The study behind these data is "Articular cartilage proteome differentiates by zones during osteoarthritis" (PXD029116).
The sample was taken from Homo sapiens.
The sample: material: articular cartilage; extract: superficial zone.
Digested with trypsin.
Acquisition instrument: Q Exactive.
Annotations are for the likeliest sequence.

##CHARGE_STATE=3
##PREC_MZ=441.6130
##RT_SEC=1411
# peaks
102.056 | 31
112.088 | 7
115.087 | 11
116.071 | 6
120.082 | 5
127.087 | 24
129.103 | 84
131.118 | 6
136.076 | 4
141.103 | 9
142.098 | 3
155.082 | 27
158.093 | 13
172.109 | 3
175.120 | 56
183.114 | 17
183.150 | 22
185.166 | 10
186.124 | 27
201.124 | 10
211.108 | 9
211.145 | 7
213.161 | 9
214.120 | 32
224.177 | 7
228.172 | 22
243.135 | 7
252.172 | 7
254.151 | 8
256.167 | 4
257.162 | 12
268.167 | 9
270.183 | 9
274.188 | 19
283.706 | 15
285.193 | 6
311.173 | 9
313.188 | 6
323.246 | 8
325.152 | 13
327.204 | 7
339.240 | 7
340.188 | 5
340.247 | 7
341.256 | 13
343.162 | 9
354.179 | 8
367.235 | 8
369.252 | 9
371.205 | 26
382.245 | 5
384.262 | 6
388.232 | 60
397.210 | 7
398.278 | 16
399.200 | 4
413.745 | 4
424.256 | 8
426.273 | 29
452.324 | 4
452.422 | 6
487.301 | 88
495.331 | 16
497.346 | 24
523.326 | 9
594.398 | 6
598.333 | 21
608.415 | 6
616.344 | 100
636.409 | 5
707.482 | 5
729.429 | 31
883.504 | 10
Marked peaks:
immonium E	102.056
immonium R-NH3	112.088
GP-CO internal	127.087
GP internal	155.082
y1-NH3	158.093
y1	175.120
IV-CO internal	185.166
VN-CO internal	186.124
b2-NH3	211.145
IV internal	213.161
VN internal	214.120
b2	228.172
LE internal	243.135
VGP internal	254.151
y2-NH3	257.162
GPL internal	268.167
IVG internal	270.183
y2	274.188
VNV internal	313.188
b3-H2O	323.246
EVN-H2O internal	325.152
PLE internal	340.188
b3	341.256
EVN internal	343.162
IVGP internal	367.235
y3-NH3	371.205
y3	388.232
GPLE internal	397.210
KIVG internal	398.278
y7++	413.745
y4	487.301
b5	497.346
b6	594.398
y5-H2O	598.333
y5	616.344
b7	707.482
y6	729.429
y8	883.504
Top candidate: VKIVGPLEVNVR
Estimated confidence: 98%
Mods: none; Elemental formula: C60H107N17O16; Monoisotopic mass: 1321.8082 Da; Stretches of unproven order: V1-K2